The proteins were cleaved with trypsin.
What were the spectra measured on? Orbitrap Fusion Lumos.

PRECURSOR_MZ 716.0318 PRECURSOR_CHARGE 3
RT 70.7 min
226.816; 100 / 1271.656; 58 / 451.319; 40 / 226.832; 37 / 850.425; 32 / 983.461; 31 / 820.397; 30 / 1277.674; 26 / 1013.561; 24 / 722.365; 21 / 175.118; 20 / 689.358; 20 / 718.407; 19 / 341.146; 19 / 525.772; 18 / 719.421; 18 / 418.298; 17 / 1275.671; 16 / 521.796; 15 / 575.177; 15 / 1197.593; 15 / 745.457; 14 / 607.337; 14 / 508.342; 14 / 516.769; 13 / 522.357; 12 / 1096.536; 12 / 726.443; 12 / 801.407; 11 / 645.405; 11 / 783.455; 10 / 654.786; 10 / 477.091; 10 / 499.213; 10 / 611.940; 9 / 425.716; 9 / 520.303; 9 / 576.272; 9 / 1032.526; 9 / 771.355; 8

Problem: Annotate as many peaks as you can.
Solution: [(175.118, "y1"), (520.303, "b2"), (576.272, "y5"), (607.337, "b3"), (689.358, "y6"), (722.365, "b4"), (820.397, "y7"), (850.425, "b5"), (983.461, "y8"), (1032.526, "b7-H2O"), (1096.536, "y9"), (1197.593, "y10")]

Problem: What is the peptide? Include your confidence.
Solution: [TMTpro]-NTSDQVTIYMLEQSGR (confidence 99%)

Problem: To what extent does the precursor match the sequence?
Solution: We calculate m/z 716.0305, so the error is +1.8 ppm.